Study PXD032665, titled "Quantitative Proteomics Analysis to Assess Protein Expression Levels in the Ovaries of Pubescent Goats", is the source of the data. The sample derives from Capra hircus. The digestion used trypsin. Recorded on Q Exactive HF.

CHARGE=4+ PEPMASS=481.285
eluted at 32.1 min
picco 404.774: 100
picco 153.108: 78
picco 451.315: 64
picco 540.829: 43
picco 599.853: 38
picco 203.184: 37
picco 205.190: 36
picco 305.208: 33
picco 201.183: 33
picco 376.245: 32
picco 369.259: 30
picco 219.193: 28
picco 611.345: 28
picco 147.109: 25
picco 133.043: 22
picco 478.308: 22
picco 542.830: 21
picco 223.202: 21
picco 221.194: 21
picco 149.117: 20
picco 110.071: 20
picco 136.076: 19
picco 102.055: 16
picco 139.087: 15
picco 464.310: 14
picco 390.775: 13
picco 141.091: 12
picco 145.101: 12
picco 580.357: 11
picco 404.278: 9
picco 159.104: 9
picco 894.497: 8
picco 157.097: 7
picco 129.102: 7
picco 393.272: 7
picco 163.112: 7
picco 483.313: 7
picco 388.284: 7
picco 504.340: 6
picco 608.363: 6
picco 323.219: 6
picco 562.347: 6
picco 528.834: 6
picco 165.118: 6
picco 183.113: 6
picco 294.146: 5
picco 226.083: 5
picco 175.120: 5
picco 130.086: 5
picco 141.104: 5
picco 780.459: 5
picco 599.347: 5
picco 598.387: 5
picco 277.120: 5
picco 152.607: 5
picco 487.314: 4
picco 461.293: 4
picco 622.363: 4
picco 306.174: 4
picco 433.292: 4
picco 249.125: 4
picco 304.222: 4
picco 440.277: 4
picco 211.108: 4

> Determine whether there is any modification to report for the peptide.
Yes (an iTRAQ 8-plex tag on the N-terminus, an iTRAQ 8-plex tag on K2, carbamidomethylation on C7 and an iTRAQ 8-plex tag on K8).

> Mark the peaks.
451.32: y1 +K[iTRAQ8plex], 611.35: y2 +C[Carbamidomethyl], 306.17: y2 2+, 376.25: b1 +[iTRAQ8plex]-A, 404.77: b2 2+ +K[iTRAQ8plex], 478.31: b3 2+ +F, 542.83: b4 2+ +E, 599.85: b5 2+ +N, 102.06: immonium E, 133.04: immonium C(cam), 305.21: cleaved tag

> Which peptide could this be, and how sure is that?
[iTRAQ8plex]-AK[iTRAQ8plex]FENLC[Carbamidomethyl]K[iTRAQ8plex]
Estimated confidence: 99%

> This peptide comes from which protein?
Histidine kinase/HSP90-like ATPase domain-containing protein (A0A8C2RN37), residues 598 to 605; it is shared, with other genes numbering 1.

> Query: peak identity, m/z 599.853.
m/z 599.853 is identified as b5 2+, representing the first 5 residues (AKFEN), charge 2+.

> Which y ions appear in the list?
y1 and y2.

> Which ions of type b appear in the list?
b1, b2, b3, b4 and b5.